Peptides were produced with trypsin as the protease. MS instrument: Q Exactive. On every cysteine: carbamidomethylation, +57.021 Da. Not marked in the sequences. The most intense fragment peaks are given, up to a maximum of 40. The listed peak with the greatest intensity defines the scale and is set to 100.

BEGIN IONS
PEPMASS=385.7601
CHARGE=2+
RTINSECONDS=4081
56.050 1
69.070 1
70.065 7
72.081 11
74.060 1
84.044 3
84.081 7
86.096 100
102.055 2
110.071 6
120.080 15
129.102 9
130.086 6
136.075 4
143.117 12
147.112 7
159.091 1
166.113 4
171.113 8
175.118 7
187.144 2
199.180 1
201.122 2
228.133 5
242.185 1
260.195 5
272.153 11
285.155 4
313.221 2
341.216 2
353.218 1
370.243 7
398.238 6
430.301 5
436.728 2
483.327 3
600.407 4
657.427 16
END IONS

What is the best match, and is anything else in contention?
  LGGIGLIK [0.98]

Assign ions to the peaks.
- 147.11: y1
- 260.20: y2
- 430.30: y4
- 600.41: y6
- 657.43: y7
- 171.11: b2
- 228.13: b3
- 341.22: b4
- 398.24: b5
- 129.10: y1-H2O
- 130.09: y1-NH3
- 242.19: y2-H2O
- 143.12: a2
- 313.22: a4
- 370.24: a5
- 285.16: internal GGIG
- 84.08: imm K-NH3
- 86.10: imm L/I

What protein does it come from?
UPF0598 protein C8orf82,UPF0598 protein CG30010,UPF0598 protein C8orf82 homolog,UPF0598 protein F59C6.12 (MEDL_29591, A0A8S3S975), residues 151 to 158.

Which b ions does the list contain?
b2, b3, b4 and b5.

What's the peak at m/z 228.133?
The identity of the m/z 228.133 peak is b3: the first 3 residues (LGG), charge 1+.